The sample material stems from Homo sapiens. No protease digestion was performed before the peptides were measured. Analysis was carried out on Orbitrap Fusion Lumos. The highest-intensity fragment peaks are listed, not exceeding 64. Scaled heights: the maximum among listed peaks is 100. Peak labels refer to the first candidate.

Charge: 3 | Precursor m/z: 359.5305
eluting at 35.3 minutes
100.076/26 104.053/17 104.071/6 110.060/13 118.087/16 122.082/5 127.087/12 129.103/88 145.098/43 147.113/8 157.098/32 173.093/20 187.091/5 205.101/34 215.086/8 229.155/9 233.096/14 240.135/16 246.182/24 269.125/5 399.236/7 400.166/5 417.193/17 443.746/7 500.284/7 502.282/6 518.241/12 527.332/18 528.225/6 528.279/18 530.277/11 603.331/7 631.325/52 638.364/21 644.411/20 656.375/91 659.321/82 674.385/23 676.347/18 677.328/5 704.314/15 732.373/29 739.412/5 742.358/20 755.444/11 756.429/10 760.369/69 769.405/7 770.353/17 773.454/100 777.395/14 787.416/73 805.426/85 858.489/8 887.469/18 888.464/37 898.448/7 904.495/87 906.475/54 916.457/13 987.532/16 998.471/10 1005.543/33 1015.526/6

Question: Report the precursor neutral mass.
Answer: 1075.570 Da [(m/z − 1.00728) × 3].

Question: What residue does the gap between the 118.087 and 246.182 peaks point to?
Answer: The gap is 128.095, which matches lysine (K), residue mass 128.095.

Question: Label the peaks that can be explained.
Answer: 118.087 y1, 246.182 y2, 644.411 y5, 773.454 y6, 904.495 y7, 1005.543 y8, 173.093 b2, 100.076 y1-H2O, 229.155 y2-NH3, 755.444 y6-H2O, 756.429 y6-NH3, 887.469 y7-NH3, 443.746 y7-H2O++, 987.532 y8-H2O, 145.098 a2, 399.236 internal-ERL, 417.193 internal-MER, 518.241 internal-TMER, 527.332 internal-RLEK, 528.279 internal-ERLE, 530.277 internal-MERL, 104.053 M immonium

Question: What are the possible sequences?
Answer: {"ATMERLEKV": "confident, 99%"}

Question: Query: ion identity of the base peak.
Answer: Assignment for m/z 773.454: y6, i.e. the last 6 residues (ERLEKV), charge 1+.

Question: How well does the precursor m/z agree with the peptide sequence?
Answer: Theoretical m/z = 359.5305, thus error = +0.1 ppm.

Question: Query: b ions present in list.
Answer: b2.

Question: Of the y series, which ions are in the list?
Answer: y1, y2, y5, y6, y7 and y8.